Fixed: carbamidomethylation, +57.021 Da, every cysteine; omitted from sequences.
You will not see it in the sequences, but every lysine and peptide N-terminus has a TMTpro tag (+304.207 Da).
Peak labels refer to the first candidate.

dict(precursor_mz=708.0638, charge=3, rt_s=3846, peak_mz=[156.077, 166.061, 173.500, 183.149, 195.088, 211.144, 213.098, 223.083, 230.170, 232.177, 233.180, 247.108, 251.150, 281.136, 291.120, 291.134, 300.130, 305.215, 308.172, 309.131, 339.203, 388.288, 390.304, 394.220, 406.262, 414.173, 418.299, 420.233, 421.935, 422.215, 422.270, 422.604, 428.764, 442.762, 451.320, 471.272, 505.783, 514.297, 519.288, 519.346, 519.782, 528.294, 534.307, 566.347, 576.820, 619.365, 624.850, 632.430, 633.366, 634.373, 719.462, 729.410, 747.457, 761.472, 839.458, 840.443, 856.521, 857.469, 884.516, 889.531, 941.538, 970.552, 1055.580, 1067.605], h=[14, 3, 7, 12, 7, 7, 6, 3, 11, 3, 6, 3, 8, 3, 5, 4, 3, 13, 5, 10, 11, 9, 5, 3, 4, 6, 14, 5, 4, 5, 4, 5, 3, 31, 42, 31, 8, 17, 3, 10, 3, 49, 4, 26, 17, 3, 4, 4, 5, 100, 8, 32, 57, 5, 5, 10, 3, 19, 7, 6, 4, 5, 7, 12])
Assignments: 183.149 -> internal-PL-CO | 195.088 -> internal-HG | 211.144 -> internal-PL | 251.150 -> internal-IH | 305.215 -> tag ion | 308.172 -> internal-IHG | 309.131 -> internal-HGN | 339.203 -> internal-PLQ | 390.304 -> a1 | 418.299 -> b1 | 420.233 -> y4-H2O++ | 422.215 -> internal-IHGN | 442.762 -> b5++ | 451.320 -> y1 | 471.272 -> b6++ | 519.288 -> b7-H2O++ | 519.346 -> b2 | 519.782 -> b7-NH3++ | 528.294 -> b7++ | 534.307 -> y6++ | 566.347 -> y2 | 576.820 -> b8++ | 624.850 -> b9-NH3++ | 633.366 -> b9++ | 634.373 -> b3 | 719.462 -> a4 | 729.410 -> y3 | 747.457 -> b4 | 839.458 -> y4-H2O | 840.443 -> y4-NH3 | 856.521 -> a5 | 857.469 -> y4 | 884.516 -> b5 | 941.538 -> b6 | 970.552 -> y5 | 1055.580 -> b7 | 1067.605 -> y6
Call: LTDIHGNPLQYDK (prob. 0.99)
Mods: only the fixed ones | Monoisotopic mass: 2121.1715 Da | Precursor mass error: -0.9 ppm | Matched intensity: 80% | Cleavages seen: 12 of 12 | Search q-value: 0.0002

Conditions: Source species: Rattus norvegicus. Sample details: material: whole brain. The peptides come from proteins digested with trypsin. Data were collected with HCD fragmentation on Orbitrap Fusion.